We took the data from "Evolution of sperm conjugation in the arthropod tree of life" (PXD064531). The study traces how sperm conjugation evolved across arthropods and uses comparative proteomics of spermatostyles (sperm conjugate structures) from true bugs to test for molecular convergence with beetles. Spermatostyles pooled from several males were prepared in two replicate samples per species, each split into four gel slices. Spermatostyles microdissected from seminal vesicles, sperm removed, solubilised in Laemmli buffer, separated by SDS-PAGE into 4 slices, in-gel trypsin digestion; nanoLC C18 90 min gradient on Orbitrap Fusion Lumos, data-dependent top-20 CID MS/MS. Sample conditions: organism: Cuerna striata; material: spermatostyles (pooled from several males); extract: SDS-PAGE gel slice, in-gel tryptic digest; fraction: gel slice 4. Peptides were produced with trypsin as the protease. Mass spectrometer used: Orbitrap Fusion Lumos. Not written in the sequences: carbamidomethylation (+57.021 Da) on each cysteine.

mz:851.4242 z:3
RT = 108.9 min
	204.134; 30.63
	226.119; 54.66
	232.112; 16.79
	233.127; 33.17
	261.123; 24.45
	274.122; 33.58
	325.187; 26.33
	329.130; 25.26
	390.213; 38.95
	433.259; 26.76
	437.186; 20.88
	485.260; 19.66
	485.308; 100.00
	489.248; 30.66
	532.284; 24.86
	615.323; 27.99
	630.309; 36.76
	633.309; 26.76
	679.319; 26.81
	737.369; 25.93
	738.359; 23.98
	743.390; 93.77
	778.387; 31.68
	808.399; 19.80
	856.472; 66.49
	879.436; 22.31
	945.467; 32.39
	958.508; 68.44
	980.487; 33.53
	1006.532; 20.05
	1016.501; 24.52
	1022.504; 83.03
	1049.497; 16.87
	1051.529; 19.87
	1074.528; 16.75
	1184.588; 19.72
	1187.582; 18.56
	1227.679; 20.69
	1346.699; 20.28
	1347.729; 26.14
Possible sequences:
  DKGISEIICVSVNDPFVM[+15.9949]AAWGK	90%
Chemical formula: C113H178N28O35S2
Share of listed intensity explained: 49%
Bond coverage: 10 of 22
Source protein: Peroxiredoxin-5 (g.29071, A0A1B6H2K0)
Annotated peaks:
b7: 743.390
y9: 1022.504
y9-CH4SO: 958.508
b8: 856.472
b2-H2O: 226.119
y3: 390.213
b6: 630.309
y7: 778.387
y2: 204.134
y6-CH4SO: 615.323
y6: 679.319
y5: 532.284
b9: 1016.501
b11-H2O: 1184.588
y11-CH4SO: 1187.582
Likely also present: LCYVALDFEQEMATAASSSSLEK, charge 3, m/z 850.73; its peaks: b2 274.122, b3 437.186, y8 808.399, y9 879.436, y10 980.487